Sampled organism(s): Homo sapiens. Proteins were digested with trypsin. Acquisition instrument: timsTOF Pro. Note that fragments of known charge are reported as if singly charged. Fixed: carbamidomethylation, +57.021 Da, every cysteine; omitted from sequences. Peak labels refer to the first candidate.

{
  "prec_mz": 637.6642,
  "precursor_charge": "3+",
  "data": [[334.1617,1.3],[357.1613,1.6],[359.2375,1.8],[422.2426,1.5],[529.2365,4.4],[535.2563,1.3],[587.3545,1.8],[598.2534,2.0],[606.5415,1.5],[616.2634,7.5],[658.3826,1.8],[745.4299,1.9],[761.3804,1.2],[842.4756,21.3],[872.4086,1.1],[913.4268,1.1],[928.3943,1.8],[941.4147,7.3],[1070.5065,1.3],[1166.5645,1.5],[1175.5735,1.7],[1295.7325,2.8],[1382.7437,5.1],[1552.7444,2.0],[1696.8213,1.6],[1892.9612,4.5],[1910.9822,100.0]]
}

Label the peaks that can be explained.
m/z 1910.98: p
m/z 842.48: y8
m/z 616.26: b5
m/z 941.41: b8
m/z 1382.74: y13
m/z 529.24: b4
m/z 1295.73: y12
m/z 598.25: b5-H2O
m/z 1552.74: b14
m/z 745.43: y7
m/z 587.35: y5
m/z 658.38: y6
m/z 359.24: y3
m/z 357.16: b6^2
m/z 1166.56: b10
m/z 535.26: b9^2

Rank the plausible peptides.
1. REQDSPPMKPSALDAIR (confidence 99%)

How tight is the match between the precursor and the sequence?
m/z calculated: 637.6633. Resulting error: +1.5 ppm.

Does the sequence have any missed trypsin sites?
The count is 1, after R1.

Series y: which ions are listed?
y3, y5, y6, y7, y8, y12 and y13.

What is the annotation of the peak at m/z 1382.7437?
The ion y13 accounts for m/z 1382.7437: the last 13 residues (SPPMKPSALDAIR), charge 1+.